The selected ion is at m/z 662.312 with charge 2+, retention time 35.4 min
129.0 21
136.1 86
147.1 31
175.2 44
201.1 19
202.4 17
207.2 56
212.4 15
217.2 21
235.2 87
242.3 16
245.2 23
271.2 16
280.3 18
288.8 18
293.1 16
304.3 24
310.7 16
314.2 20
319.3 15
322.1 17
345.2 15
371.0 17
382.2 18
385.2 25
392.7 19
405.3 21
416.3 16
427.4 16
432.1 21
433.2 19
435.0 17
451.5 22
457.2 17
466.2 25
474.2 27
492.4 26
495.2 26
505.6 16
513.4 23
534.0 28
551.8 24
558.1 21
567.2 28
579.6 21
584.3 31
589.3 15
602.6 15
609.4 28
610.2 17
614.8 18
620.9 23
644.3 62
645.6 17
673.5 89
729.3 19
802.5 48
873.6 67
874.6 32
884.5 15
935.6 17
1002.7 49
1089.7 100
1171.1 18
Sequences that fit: {"YASEAEAQEAVR": "99%"}
Mods: none; Chemical formula: C55H86N16O22; Matched intensity: 40%; Organism: Deinococcus radiodurans; Residues the ladder does not order: Y1-A2, A10-V11
Marked peaks: y1 at 175.2; y3 at 345.2; y4 at 474.2; y5 at 602.6; y6 at 673.5; y7 at 802.5; y8 at 873.6; y9 at 1002.7; y10 at 1089.7; b2 at 235.2; b3 at 322.1; b4 at 451.5; b2-18 at 217.2; b3-18 at 304.3; a2 at 207.2; y8 isotope at 874.6

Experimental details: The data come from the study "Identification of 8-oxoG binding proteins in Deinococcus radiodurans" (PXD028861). The sample was obtained from Deinococcus radiodurans R1 = ATCC 13939 = DSM 20539. Experimental condition: strain: R1 (ATCC 13939); material: whole-cell lysate; genotype: wild type; treatment: 8-oxoG-modified RNA bait; medium: TGY; time: harvested at OD600 0.8; extract: RNA affinity pull-down eluate. Proteolysis was carried out with trypsin. How were the ions fragmented? By HCD. The fragment scans are low resolution (about ±0.5 m/z).